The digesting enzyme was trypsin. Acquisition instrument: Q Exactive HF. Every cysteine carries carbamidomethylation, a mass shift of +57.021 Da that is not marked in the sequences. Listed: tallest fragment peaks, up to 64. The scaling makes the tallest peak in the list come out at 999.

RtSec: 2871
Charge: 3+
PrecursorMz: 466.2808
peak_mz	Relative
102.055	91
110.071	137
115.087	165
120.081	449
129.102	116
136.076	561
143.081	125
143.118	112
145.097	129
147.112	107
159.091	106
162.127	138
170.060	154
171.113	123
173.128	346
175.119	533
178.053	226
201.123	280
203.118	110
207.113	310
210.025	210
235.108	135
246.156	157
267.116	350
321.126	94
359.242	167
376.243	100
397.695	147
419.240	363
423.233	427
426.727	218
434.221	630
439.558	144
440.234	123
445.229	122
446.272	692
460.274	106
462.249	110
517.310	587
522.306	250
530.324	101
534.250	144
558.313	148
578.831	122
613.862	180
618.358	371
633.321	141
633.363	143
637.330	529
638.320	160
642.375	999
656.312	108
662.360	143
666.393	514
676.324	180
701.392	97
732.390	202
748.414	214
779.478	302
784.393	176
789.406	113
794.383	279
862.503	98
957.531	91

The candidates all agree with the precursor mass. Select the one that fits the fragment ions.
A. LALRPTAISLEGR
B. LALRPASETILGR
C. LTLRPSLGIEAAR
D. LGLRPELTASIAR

Choice D, LGLRPELTASIAR. b and y ions that find a matching peak: 2 for A, 2 for B, 3 for C and 12 for D.

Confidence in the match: high
Fragment annotation: 102.055 is immonium E; 143.118 is a2; 171.113 is b2; 175.119 is y1; 246.156 is y2; 359.242 is y3; 446.272 is y4; 460.274 is parent-H2O^3+; 517.310 is y5; 613.862 is y11^2+; 618.358 is y6; 633.363 is y12-H2O^2+; 642.375 is y12^2+; 666.393 is b6; 779.478 is b7; 957.531 is y9